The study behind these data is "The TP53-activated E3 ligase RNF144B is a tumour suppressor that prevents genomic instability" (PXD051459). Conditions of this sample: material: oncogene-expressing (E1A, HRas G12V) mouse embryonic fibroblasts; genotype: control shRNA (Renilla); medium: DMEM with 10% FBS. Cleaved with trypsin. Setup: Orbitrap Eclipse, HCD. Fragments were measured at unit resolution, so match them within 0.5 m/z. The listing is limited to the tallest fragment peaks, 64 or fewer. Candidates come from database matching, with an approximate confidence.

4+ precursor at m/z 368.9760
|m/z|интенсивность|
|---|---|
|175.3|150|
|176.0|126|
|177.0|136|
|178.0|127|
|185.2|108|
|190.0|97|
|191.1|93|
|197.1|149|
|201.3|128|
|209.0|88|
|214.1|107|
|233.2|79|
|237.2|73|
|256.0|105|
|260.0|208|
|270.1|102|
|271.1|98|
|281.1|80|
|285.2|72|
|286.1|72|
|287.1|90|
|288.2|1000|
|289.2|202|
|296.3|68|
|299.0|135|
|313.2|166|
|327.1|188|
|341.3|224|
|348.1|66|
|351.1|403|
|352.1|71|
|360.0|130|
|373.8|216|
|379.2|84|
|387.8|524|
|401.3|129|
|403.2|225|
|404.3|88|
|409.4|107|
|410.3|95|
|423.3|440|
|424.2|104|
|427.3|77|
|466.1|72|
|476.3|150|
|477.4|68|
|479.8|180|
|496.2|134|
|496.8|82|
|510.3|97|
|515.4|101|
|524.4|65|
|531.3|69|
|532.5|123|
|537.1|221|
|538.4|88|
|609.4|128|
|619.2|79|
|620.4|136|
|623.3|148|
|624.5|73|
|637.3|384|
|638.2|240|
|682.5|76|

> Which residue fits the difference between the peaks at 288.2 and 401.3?
The residue matching the gap of 113.1 is leucine or isoleucine (L/I), residue mass 113.1.

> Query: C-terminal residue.
Arginine, R.

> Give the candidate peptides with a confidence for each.
* GRVPQVHALNILR (very high)

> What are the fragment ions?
{"y1": 175.3, "b2": 214.1, "a3": 285.2, "y2": 288.2, "b3-NH3": 296.3, "b3": 313.2, "b7(2+) or y10(3+)": 387.8, "y3": 401.3, "b8(2+)": 423.3, "b9(2+)": 479.8, "y4": 515.4, "y9(2+)": 532.5, "b10(2+)": 537.1, "b5": 538.4, "b6": 637.3}

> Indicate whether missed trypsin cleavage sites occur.
1: after R2.